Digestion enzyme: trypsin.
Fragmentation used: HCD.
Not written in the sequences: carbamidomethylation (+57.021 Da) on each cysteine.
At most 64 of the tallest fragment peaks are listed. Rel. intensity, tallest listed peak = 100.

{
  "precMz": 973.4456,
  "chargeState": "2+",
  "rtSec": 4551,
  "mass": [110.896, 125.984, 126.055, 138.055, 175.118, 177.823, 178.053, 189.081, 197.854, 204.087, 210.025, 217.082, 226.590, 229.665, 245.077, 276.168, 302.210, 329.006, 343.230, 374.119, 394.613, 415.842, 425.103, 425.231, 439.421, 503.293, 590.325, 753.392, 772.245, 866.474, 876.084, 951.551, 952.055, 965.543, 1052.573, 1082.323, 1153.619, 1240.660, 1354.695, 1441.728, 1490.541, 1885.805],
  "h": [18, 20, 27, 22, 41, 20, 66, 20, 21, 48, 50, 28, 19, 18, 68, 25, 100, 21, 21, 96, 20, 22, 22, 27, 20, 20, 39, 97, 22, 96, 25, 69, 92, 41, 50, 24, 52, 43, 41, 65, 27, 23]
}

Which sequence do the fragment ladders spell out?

With a charge of 2+, the precursor at m/z 973.4456 amounts to 1944.877 Da as a neutral molecule.

y ions in order from the C-terminus, measured from water plus a proton (19.018):
y1 175.118: +156.100 = R
y2 276.168: +101.050 = T
y4 503.293: +227.125 = tentatively A + R, or L/I + N, or Q + V, order unknown
y5 590.325: +87.032 = S
y6 753.392: +163.067 = Y
y7 866.474: +113.082 = L/I
y8 965.543: +99.069 = V
y9 1052.573: +87.030 = S
y10 1153.619: +101.046 = T
y11 1240.660: +87.041 = S
y12 1354.695: +114.035 = N
y13 1441.728: +87.033 = S
From the last y ion to the whole peptide (MH+): 504.16 = a stretch that the mass alone does not identify

From the N-terminus, the b series, with one proton (1.007) as its origin:
b2 245.077: +244.070 = tentatively D + E, or M(+15.99) + P, order unknown
b3 374.119: +129.042 = E

Given the precursor mass, the b ion at 374.119 and the y ion at 1441.728 break bonds that are 131.04 apart: M

Combined: <gap 244.070>EMSNSTSVLYS<gap 227.125>TR. These steps give only the mass of each gap. Each L may be isoleucine.

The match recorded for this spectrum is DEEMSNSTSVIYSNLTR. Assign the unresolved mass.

244.070 = DE (calculated 244.070)
227.125 = NL (calculated 227.127)
Total: 1944.873 Da calculated, 1944.877 Da from the precursor.

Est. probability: 99%
Annotation:
175.118,y1
217.082,a2
245.077,b2
276.168,y2
374.119,b3
503.293,y4
590.325,y5
753.392,y6
866.474,y7
965.543,y8
1052.573,y9
1153.619,y10
1240.660,y11
1354.695,y12
1441.728,y13